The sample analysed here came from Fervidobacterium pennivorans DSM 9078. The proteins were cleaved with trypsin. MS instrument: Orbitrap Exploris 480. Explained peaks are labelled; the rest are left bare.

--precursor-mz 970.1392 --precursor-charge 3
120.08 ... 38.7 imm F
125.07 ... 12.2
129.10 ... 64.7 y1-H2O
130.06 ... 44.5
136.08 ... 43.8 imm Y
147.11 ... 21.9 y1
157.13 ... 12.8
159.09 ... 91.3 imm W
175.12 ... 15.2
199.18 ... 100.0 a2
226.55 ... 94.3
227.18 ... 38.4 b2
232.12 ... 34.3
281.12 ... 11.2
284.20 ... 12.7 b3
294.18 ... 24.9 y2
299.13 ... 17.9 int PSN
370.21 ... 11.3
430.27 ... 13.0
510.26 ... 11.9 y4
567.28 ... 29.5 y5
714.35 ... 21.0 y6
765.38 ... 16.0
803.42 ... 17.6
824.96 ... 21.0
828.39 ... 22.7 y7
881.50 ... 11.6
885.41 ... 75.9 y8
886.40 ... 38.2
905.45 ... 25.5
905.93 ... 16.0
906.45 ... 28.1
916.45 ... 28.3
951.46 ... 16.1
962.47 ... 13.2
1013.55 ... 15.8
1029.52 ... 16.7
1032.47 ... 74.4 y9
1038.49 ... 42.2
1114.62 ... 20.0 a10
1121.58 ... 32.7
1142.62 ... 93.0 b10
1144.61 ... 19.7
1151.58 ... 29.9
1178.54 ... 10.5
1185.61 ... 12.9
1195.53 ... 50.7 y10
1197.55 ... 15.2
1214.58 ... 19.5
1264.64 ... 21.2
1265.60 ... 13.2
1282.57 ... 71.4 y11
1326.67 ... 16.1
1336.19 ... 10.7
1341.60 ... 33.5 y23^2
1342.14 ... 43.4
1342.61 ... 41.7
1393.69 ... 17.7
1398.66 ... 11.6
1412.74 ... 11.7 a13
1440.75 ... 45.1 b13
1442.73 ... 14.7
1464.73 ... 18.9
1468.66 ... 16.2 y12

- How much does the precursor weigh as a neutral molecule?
  With 1.00728 as the proton mass, (m/z − 1.00728) × 3 = 2907.396 Da.

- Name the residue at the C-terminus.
  Lysine (K).

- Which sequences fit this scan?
  #1 LLGSFERPLEPSNWSYFGNFGSEFK	0.99

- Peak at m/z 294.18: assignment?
  The signal at m/z 294.18 is annotated y2: the last 2 residues (FK), charge 1+.

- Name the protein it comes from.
  Diguanylate cyclase (GGDEF) domain-containing protein (Ferpe_0872, H9UBU3), residues 214 to 238.